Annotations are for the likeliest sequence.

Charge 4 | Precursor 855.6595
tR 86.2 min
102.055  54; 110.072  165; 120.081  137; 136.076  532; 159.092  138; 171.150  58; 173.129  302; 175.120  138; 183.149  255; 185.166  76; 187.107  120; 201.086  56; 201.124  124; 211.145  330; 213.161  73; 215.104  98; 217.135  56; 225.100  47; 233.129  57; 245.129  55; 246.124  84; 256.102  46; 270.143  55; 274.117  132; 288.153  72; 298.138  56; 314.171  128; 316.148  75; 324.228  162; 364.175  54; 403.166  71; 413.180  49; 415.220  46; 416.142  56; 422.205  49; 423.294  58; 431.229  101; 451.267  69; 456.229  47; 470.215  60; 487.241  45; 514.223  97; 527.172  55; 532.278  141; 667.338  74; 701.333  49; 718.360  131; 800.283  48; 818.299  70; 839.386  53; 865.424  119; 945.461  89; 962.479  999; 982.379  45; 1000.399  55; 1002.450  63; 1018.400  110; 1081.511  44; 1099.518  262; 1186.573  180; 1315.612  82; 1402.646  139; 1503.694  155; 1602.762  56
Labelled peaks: y1 +R 175.120; y4 +GAQ 431.229; y5 +T 532.278; y6 +W 718.360; y7 +F 865.424; y8 +P 962.479; y10 +SH 1186.573; y11 +E 1315.612; y12 +S 1402.646; y13 +T 1503.694; y14 +V 1602.762; b2 +TV 201.124; b3 +S 288.153; b9 1018.400; y6-NH3 701.333; y8-NH3 945.461; b3-H2O 270.143; b4-H2O 456.229; b9-H2O 1000.399; a2 173.129; int PL-CO 183.149; int IV-CO 185.166; int VS 187.107; int PL 211.145; int IV 213.161; int VD 215.104; int PF 245.129; int SW-CO 246.124; int SW 274.117; int DVT-H2O 298.138; int VVD 314.171; int DVT 316.148; int PLI 324.228; int VDVT 415.220; int EDGN 416.142; int PLIV 423.294; imm. E 102.055; imm. H 110.072; imm. F 120.081; imm. Y 136.076; imm. W 159.092
Possible identities: {"TVSWEDGNEYPLIVVDVTSESHPFWTGAQR": "90%"}
Mods: none
Molecular formula: C154H223N39O50
Calculated mass: 3418.6106 Da
Explained intensity: 80%
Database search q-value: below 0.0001
From protein: Large ribosomal subunit protein bL31B (rpmE2, Q8NS12)
Protein positions: 34-63
Probable second peptide in the scan: EAFLPMPSGVEFYPYGDTDYLR (3+, m/z 856.40): b2 201.086; y3 451.267; y5 667.338; y7 839.386; y8 1002.450

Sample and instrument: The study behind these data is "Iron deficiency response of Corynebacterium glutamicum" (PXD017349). Organism of origin: Corynebacterium glutamicum ATCC 13032. Recorded for this sample: strain: ATCC 13032; genotype: wild type; material: cells; medium: glucose minimal medium; time: late exponential phase; treatment: regular iron; dose: 36 µM iron. The digest was prepared with trypsin. These spectra were measured on TripleTOF 6600.